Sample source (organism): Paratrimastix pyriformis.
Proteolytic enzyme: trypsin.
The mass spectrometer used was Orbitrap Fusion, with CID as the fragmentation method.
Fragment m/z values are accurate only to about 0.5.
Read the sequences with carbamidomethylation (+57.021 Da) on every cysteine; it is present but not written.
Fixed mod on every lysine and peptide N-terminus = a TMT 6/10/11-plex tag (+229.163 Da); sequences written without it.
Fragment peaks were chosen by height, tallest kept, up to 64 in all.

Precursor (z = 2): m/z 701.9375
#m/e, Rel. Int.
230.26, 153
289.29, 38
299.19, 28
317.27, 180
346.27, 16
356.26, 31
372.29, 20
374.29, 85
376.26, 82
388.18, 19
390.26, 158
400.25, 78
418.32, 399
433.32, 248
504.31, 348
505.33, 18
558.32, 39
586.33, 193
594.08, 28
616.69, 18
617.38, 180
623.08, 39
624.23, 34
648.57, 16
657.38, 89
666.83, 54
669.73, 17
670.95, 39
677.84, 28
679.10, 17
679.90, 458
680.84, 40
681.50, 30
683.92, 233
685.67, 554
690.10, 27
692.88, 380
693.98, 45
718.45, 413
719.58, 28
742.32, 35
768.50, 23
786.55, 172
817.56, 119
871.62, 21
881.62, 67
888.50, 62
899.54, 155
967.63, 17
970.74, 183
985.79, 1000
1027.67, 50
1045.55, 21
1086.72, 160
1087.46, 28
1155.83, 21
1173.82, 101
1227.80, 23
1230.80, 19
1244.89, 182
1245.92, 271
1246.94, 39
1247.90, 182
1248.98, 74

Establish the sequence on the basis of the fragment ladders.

Precursor record: m/z 701.9375 | charge 2+ | neutral mass 1401.860 Da.

y series | from C-terminus | start H2O + H+ (19.018):
y1 376.26: +357.24 = K(+229.16)
y2 433.32: +57.06 = G
y3 504.31: +70.99 = A
y4 617.38: +113.07 = L/I
y5 718.45: +101.07 = T
y6 817.56: +99.11 = V
y7 888.50: +70.94 = A
y8 985.79: +97.29 = P
y9 1086.72: +100.93 = T
MH+ - last y ion: 316.15 = S with the terminal +229.16

b series, reading in from the N-terminus, initial value a proton (1.007):
b1 317.27: +316.26 = S with the terminal +229.16
b2 418.32: +101.05 = T
b4 586.33: +168.01 = a gap (could be A + P, in either order)
b5 685.67: +99.34 = V
b6 786.55: +100.88 = T
b7 899.54: +112.99 = L/I
b8 970.74: +71.20 = A
b9 1027.67: +56.93 = G
What is left from the last b ion to MH+ less water: 357.19 = K(+229.16)

The matched sequence, STPAVTIAGK, has a theoretical mass of 1401.860 Da. Telling L from I takes more than these masses.

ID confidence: 0.99
Assigned peaks:
376.26: y1+
433.32: y2+
504.31: y3+
617.38: y4+
718.45: y5+
817.56: y6+
888.50: y7+
985.79: y8+
1086.72: y9+
317.27: b1+
418.32: b2+
586.33: b4+
685.67: b5+
786.55: b6+
899.54: b7+
970.74: b8+
1027.67: b9+
967.63: y8-H2O+
400.25: b2-H2O+
768.50: b6-H2O+
881.62: b7-H2O+
289.29: a1+
390.26: a2+
558.32: a4+
657.38: a5+
692.88: p-H2O++
505.33: y3+ 13C
719.58: y5+ 13C